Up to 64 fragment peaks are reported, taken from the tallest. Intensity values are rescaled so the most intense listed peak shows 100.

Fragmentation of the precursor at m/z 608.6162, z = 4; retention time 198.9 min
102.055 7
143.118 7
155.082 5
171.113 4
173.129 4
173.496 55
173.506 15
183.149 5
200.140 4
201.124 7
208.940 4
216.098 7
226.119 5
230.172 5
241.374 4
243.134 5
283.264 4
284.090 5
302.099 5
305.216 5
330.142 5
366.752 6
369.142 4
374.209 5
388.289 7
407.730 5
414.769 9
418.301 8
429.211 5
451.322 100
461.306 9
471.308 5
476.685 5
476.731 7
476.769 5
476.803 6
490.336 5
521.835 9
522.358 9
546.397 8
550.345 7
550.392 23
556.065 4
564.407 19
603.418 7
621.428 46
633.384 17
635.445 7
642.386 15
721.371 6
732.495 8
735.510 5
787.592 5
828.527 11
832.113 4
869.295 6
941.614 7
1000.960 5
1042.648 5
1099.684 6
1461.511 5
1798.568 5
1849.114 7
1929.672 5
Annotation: y1 +K[+304.2071] (451.32); y2 +L (564.41); y3 +G (621.43); b2 +LK[+304.2071] (546.40); b3 +G (603.42); b5 +PQ (828.53); b5²⁺ (414.77); b6 +I (941.61); b6²⁺ (471.31); b7²⁺ +T (521.84); b8 +G (1099.68); b8²⁺ (550.35); b10²⁺ +PS (642.39); b10-H2O²⁺ (633.38); int LG-CO (143.12); int GP (155.08); int LG (171.11); int SL-CO (173.13); int SL (201.12); int PQ (226.12); int LE (243.13); int EGD-H2O (284.09); int EGD (302.10); int K[+304.2071]G (490.34); imm. E (102.06); intact tag (305.22)
Ranked matches: {"LK[+304.2071]GPQITGPSLEGDLGLK[+304.2071]": "99%"}
PTMs: a TMTpro tag on K2 and a TMTpro tag on K18
Elemental formula: C97[13C]14H189N23[15N]4O32
Theoretical neutral mass: 2430.4343 Da
Share of listed intensity explained: 53%
Backbone bonds with an ion: 10 of 17
From protein: AHNAK nucleoprotein (Ahnak, E9Q616)

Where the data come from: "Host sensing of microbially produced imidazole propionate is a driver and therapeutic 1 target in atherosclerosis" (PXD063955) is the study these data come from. The sample was taken from Mus musculus. The enzyme used for digestion was trypsin. Setup: Orbitrap Fusion, HCD.